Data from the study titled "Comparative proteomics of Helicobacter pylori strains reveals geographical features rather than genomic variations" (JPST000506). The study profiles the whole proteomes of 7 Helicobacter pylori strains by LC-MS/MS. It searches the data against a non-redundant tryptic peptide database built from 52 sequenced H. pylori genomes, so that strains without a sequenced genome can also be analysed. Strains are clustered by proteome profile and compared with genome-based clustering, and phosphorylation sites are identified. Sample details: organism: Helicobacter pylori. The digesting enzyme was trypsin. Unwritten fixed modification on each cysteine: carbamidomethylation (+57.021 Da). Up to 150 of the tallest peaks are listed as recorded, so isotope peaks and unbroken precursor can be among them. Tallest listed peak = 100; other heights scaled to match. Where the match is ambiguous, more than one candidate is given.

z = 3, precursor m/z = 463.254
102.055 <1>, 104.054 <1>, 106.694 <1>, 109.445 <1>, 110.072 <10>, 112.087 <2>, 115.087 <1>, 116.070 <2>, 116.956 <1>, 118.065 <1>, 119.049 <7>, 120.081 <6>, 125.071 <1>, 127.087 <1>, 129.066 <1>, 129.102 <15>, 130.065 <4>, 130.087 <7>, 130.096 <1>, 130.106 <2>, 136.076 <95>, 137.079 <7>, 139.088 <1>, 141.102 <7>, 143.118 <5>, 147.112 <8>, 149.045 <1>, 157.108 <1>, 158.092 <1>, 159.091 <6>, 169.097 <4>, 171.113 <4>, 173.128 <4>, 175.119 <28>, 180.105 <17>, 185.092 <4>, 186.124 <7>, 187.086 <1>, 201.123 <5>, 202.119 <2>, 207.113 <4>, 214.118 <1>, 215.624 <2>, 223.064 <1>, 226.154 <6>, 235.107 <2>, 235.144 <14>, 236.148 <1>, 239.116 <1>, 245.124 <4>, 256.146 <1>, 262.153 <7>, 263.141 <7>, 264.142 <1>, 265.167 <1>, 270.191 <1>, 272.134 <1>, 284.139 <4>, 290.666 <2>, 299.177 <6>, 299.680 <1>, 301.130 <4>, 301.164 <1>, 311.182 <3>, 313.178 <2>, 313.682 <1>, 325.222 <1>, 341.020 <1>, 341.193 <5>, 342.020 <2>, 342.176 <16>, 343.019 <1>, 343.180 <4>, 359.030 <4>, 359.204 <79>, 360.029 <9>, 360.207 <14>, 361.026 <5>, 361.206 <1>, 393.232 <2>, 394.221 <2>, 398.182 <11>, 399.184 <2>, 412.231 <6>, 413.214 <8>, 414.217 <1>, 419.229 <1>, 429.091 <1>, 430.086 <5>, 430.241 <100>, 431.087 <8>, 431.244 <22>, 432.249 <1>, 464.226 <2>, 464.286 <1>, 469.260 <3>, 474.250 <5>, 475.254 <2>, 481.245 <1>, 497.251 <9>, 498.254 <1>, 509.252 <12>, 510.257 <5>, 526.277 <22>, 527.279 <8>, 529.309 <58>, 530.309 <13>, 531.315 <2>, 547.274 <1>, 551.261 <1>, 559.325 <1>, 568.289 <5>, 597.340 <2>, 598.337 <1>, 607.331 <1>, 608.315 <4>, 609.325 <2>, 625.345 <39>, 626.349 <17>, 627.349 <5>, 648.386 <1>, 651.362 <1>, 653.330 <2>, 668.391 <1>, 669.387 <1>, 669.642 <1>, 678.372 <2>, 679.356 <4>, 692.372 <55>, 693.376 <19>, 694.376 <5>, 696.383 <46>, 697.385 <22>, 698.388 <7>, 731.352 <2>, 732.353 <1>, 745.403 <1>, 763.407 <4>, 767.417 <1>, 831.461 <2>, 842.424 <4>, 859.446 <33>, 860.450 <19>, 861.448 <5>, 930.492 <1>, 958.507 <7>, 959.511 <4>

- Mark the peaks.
  112.087 is imm(R-NH3); 136.076 is imm(Y); 137.079 is imm(Y)+i; 141.102 is int AP-CO; 143.118 is int VA-CO; 157.108 is y1-H2O; 158.092 is y1-NH3; 159.091 is imm(W); 169.097 is int AP; 171.113 is int VA; 175.119 is y1; 180.105 is y3²⁺; 185.092 is int PS; 186.124 is int NV-CO; 207.113 is y4-NH3²⁺; 214.118 is int NV; 215.624 is y4²⁺; 226.154 is b2; 235.107 is int AY; 235.144 is int YV-CO; 236.148 is int YV-CO+i; 245.124 is y2-NH3; 256.146 is int PW-CO; 262.153 is y2; 263.141 is int YV; 264.142 is int YV+i; 284.139 is int PW; 301.130 is int WN; 313.178 is b5²⁺; 313.682 is b5²⁺+i; 341.193 is y3-H2O; 342.176 is y3-NH3; 343.180 is y3-NH3+i; 359.204 is y3; 360.207 is y3+i; 361.206 is y3+2i; 394.221 is b3-H2O; 398.182 is int PWN; 399.184 is int PWN+i; 412.231 is b3; 413.214 is y4-NH3; 414.217 is y4-NH3+i; 430.241 is y4; 431.244 is y4+i; 432.249 is y4+2i; 497.251 is int PWNV; 498.254 is int PWNV+i; 509.252 is b4-NH3; 510.257 is b4-NH3+i; 526.277 is b4; 527.279 is b4+i; 529.309 is y5; 530.309 is y5+i; 531.315 is y5+2i; 568.289 is int PWNVA; 608.315 is b5-NH3; 625.345 is b5; 626.349 is b5+i; 627.349 is b5+2i; 668.391 is a6; 678.372 is b6-H2O; 679.356 is b6-NH3; 692.372 is y6; 693.376 is y6+i; 694.376 is parent²⁺; 696.383 is b6; 697.385 is b6+i; 698.388 is b6+2i; 731.352 is int PWNVAY; 732.353 is int PWNVAY+i; 745.403 is y7-H2O; 763.407 is y7; 842.424 is b7-NH3; 859.446 is b7; 860.450 is b7+i; 861.448 is b7+2i; 958.507 is b8; 959.511 is b8+i

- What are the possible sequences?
  KPWNVAYVAPSR (99%)

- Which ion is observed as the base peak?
  For m/z 430.241, the assignment is y4: the last 4 residues (APSR), charge 1+.

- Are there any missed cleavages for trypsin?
  Zero.